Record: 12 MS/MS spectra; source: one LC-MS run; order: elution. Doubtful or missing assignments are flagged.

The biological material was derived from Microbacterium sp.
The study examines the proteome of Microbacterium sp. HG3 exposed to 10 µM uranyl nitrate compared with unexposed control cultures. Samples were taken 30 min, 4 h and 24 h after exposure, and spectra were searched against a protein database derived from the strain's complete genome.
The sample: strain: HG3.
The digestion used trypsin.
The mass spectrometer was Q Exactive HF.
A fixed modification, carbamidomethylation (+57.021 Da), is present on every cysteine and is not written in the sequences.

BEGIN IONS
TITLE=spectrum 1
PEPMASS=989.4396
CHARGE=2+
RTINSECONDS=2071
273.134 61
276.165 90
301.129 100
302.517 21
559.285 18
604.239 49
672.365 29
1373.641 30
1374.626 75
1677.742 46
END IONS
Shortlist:
#1 HYTSDPEQMTDLPADTR isolated at M+1 (85%)
#2 HYTSDPEQ(+0.98)MTDLPADTR (5%)
Calculated monoisotopic mass: 1975.8582 Da | Bond coverage: 5 of 16 | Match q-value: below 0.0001 | Order not shown by the fragments: H1-Y2, T3-D5, P6-D11, P13-D15, T16-R17
Explained peaks for the first candidate: a_2 273.134 | y_2 276.165 | b_2 301.129 | y_5 559.285 | b_5 604.239 | y_6 672.365 | y_12 1373.641

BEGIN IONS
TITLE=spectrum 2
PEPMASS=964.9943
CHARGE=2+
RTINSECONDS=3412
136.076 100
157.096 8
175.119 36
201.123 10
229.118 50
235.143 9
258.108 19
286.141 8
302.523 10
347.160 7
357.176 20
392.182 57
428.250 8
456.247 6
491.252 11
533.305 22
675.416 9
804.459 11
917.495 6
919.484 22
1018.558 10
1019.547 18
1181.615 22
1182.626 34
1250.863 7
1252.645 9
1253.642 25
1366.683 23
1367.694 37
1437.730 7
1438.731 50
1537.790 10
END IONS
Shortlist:
#1 DLYVANAYVDEGTTLKR isolated at M+1 (95%)
#2 DLYVAN(+0.98)AYVDEGTTLKR (5%)
Calculated monoisotopic mass: 1926.9687 Da | Bond coverage: 11 of 16 | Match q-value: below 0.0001 | Order not shown by the fragments: D1-L2, G12-K16
Explained peaks for the first candidate: Y immonium 136.076 | y_1 175.119 | a_2 201.123 | b_2 229.118 | b_3 392.182 | b_4 491.252 | y_6 675.416 | y_7 804.459 | y_8 919.484 | y_9 1018.558 | y_10 1181.615 | y_10+i 1182.626 | y_11 1252.645 | y_11+i 1253.642 | y_12 1366.683 | y_12+i 1367.694 | y_13 1437.730 | y_13+i 1438.731

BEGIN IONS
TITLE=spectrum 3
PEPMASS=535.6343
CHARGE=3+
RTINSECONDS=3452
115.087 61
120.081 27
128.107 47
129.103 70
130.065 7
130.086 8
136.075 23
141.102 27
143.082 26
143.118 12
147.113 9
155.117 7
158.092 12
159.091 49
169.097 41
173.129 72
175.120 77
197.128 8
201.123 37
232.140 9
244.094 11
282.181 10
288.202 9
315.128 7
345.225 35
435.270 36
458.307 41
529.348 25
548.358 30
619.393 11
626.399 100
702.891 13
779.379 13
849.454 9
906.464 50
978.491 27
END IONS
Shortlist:
#1 VTTYRDLEPALLGR isolated at M+1 (99%)
Calculated monoisotopic mass: 1602.8730 Da | Bond coverage: 8 of 13 | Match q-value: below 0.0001 | Order not shown by the fragments: V1-T2, T3-L7
Explained peaks: Y immonium 136.075 | internal-PA-CO 141.102 | y_1-NH3 158.092 | internal-PA 169.097 | a_2 173.129 | y_1 175.120 | b_2 201.123 | y_2 232.140 | internal-PAL 282.181 | y_3 345.225 | y_4 458.307 | y_5 529.348 | y_6 626.399 | b_7 849.454 | b_8 978.491

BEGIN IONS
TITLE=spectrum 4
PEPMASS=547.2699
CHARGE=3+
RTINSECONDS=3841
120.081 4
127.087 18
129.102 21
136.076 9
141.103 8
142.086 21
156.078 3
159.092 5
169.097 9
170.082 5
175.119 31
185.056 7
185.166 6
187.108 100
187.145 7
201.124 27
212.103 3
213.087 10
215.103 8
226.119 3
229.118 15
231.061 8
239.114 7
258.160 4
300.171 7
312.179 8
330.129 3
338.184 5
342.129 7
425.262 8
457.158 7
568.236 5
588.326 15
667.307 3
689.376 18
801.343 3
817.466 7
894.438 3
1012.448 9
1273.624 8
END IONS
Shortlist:
#1 DLLWVPNAESDSRH isolated at M+1 (60%)
#2 something else (40%)
Explained peaks: y_1 156.078 | W immonium 159.092 | a_2 201.124 | b_2 229.118 | y_2 312.179 | y_7 801.343 | y_9 1012.448

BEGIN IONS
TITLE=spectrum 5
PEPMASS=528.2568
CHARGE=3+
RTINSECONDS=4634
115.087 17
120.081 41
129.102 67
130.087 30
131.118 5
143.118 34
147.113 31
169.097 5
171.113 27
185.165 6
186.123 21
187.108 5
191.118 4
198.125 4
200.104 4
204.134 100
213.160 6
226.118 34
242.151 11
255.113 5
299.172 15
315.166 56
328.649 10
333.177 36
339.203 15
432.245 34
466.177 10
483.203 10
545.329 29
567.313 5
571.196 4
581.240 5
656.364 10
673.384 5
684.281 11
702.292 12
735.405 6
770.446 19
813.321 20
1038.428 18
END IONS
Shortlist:
#1 KGFEAM(+15.99)EARAAAEGK isolated at M+1 (50%)
#2 something else (50%)
Explained peaks: F immonium 120.081 | y_1-H2O 129.102 | y_1-NH3 130.087 | y_1 147.113 | b_2-NH3 169.097 | b_2 186.123 | y_2-NH3 187.108 | y_2 204.134 | y_3-H2O 315.166 | y_3 333.177

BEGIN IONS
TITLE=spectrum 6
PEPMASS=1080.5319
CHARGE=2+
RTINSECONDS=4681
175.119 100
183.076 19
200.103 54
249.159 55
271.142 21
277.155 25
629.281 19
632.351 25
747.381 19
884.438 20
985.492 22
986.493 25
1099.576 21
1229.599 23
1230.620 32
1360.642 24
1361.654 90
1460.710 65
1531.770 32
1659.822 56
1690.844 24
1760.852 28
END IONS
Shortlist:
#1 AQAETGAAVMMITHDMGVVAR isolated at M+1 (99%)
Calculated monoisotopic mass: 2158.0333 Da | Bond coverage: 10 of 20 | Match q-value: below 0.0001 | Order not shown by the fragments: A1-Q2, E4-A7, A8-V9, M11-I12, M16-A20
Explained peaks: y_1 175.119 | b_2-NH3 183.076 | b_2 200.103 | b_3 271.142 | b_7 629.281 | y_6 632.351 | y_7 747.381 | y_8 884.438 | y_9 985.492 | y_9+i 986.493 | y_11 1229.599 | y_12 1360.642 | y_12+i 1361.654

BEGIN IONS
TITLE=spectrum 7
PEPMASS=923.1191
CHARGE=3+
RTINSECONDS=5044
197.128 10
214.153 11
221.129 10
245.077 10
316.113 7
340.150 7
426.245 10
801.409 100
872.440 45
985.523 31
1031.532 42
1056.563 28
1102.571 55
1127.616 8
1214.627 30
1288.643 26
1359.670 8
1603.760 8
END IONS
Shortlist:
#1 TFGTPHGSGGPGSGANAVSAALAPFMPGPR isolated at M+1 (55%)
#2 TFGTPHGSGGPGSGAN(+0.98)AVSAALAPFMPGPR (5%)
#3 something else (40%)
Explained peaks for the first candidate: a_2 221.129 | y_4 426.245 | y_7 801.409 | y_8 872.440 | y_9 985.523 | y_10 1056.563 | y_11 1127.616 | y_12 1214.627

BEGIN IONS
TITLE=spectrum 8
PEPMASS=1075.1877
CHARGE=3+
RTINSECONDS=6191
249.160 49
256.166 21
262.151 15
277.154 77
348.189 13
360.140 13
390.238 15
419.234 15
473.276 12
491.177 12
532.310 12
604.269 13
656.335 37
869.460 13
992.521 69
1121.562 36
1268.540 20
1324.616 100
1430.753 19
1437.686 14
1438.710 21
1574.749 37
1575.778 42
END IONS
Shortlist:
#1 LYLAAVGEGSWDSEAVHLPDQDAAFEYLR isolated at M+1 (90%)
Calculated monoisotopic mass: 3221.5306 Da | Bond coverage: 7 of 28 | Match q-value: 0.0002 | Order not shown by the fragments: L1-Y2, V6-V16, P19-D22, A23-R29
Explained peaks: a_2 249.160 | internal-LAA 256.166 | b_2 277.154 | internal-YLA 348.189 | b_3 390.238 | b_5 532.310 | y_7 869.460 | y_11 1324.616 | y_12 1437.686 | y_13 1574.749

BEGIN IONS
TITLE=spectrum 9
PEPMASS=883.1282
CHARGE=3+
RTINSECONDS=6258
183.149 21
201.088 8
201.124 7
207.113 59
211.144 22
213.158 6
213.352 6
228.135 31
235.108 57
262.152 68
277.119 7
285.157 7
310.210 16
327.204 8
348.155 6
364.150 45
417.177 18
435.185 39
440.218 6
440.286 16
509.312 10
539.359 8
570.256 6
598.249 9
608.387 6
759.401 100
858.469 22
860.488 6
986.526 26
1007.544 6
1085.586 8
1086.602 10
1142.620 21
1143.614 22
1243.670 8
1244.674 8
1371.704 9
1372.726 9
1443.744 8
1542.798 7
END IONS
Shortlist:
#1 SFEAYPSLPLVAGATGVQVPLTADSR isolated at M+1 (65%)
#2 something else (35%)
Explained peaks: internal-LP-CO 183.149 | internal-EA 201.088 | internal-SL 201.124 | a_2 207.113 | internal-LP 211.144 | internal-LV 213.158 | internal-VQ 228.135 | b_2 235.108 | y_2 262.152 | internal-FE 277.119 | internal-GVQ 285.157 | internal-VQV 327.204 | internal-FEA 348.155 | b_3 364.150 | b_4-H2O 417.177 | b_4 435.185 | internal-PLVAGA 509.312 | a_5 570.256 | b_5 598.249 | y_7 759.401 | y_8 858.469 | y_9 986.526 | y_10 1085.586 | y_11 1142.620 | y_11+i 1143.614 | y_12 1243.670 | y_12+i 1244.674

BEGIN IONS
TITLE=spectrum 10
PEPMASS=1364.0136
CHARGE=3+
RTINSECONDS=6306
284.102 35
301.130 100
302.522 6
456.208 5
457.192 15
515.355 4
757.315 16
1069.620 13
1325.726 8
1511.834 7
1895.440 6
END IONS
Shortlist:
#1 YHPTEEPSFIEVDSERAQYWLSVGAQPTEQVAAILK isolated at M+1 (50%)
#2 YHPTEEPSFIEVDSERAQ(+0.98)YWLSVGAQPTEQVAAILK (10%)
#3 something else (40%)
Explained peaks for the first candidate: b_2 301.130 | internal-QPTE 456.208 | internal-PTEE 457.192 | y_5 515.355 | b_6 757.315 | y_10 1069.620 | y_13 1325.726 | y_15 1511.834

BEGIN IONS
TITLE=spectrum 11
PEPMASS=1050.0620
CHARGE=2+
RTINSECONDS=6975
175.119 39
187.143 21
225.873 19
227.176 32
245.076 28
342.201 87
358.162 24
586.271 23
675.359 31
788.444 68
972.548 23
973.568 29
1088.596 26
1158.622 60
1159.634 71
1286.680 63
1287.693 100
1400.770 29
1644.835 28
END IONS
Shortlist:
#1 LLDIDEIQ(+0.98)ADAILQMQLR (90%)
#2 LLDIDEIQADAILQMQLR isolated at M+1 (5%)
Calculated monoisotopic mass: 2098.0980 Da | Error: +5.4 ppm | Bond coverage: 10 of 17 | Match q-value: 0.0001 | Order not shown by the fragments: D5-E6, A9-D10, A11-I12, Q14-L17
Explained peaks for the first candidate: y_1 175.119 | b_2 227.176 | internal-DE 245.076 | b_3 342.201 | internal-IDE 358.162 | y_5 675.359 | y_6 788.444 | y_8 972.548 | y_10 1158.622 | y_10+i 1159.634 | y_11 1287.693 | y_12 1400.770 | y_14 1644.835

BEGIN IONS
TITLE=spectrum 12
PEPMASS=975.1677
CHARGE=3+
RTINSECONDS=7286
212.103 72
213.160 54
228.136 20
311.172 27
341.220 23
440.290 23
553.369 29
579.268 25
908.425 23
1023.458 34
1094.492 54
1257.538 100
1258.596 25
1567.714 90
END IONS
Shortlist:
#1 VILNLPATVEMATPNVYADSIEWMSR isolated at M+3 (90%)
Calculated monoisotopic mass: 2919.4511 Da | Bond coverage: 9 of 25 | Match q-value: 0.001 | Order not shown by the fragments: V1-I2, L3-N4, P6-T13, P14-V16, S20-E22, W23-R26
Explained peaks: internal-PN 212.103 | b_2 213.160 | internal-LN 228.136 | internal-PNV 311.172 | internal-ILN 341.220 | b_4 440.290 | b_5 553.369 | y_4 579.268 | y_7 908.425 | y_8 1023.458 | y_9 1094.492 | y_10 1257.538 | y_13 1567.714